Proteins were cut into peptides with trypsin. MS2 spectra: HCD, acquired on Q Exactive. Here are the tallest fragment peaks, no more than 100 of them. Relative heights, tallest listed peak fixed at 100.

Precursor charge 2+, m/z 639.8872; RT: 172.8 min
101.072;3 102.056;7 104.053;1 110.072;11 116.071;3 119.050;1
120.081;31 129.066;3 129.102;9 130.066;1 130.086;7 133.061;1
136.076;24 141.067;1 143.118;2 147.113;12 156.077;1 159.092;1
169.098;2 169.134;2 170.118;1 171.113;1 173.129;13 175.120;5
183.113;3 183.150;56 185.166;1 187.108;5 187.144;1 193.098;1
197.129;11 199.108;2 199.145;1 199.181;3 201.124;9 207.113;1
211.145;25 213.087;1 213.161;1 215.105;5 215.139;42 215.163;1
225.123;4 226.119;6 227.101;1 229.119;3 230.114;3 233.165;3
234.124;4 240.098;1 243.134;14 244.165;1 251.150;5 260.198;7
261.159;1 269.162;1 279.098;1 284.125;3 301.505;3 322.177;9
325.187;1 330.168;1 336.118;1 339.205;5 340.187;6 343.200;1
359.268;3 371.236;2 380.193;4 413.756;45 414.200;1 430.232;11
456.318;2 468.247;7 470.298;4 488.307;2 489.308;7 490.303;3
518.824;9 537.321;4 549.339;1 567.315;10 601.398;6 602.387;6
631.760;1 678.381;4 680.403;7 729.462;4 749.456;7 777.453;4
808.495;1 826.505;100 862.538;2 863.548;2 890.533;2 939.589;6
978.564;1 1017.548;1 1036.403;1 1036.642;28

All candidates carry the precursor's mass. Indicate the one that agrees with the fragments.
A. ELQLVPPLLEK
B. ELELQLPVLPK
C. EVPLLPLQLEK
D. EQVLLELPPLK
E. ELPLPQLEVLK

Option E.

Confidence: confident
Peak assignments: {"imm. Q": 101.07, "a(1)": 102.06, "y(1)-H2O": 129.10, "y(1)-NH3": 130.09, "y(1)": 147.11, "internal LP-CO": 183.15, "internal VL-CO": 185.17, "internal EV-CO": 201.12, "internal LP": 211.15, "internal VL": 213.16, "a(2)": 215.14, "b(2)-H2O": 225.12, "internal PQ": 226.12, "internal EV": 229.12, "b(2)": 243.13, "y(2)": 260.20, "b(3)-H2O": 322.18, "internal LPQ": 339.21, "b(3)": 340.19, "y(3)": 359.27, "y(7) 2+": 413.76, "internal PQLE": 468.25, "y(8) 2+": 470.30, "y(4)": 488.31, "y(9) 2+": 518.82, "internal PLPQL": 549.34, "internal PQLEV": 567.32, "y(5)": 601.40, "b(6)": 678.38, "internal PQLEVL": 680.40, "y(7)-H2O": 808.50, "y(7)": 826.51, "y(8)": 939.59, "y(9)": 1036.64}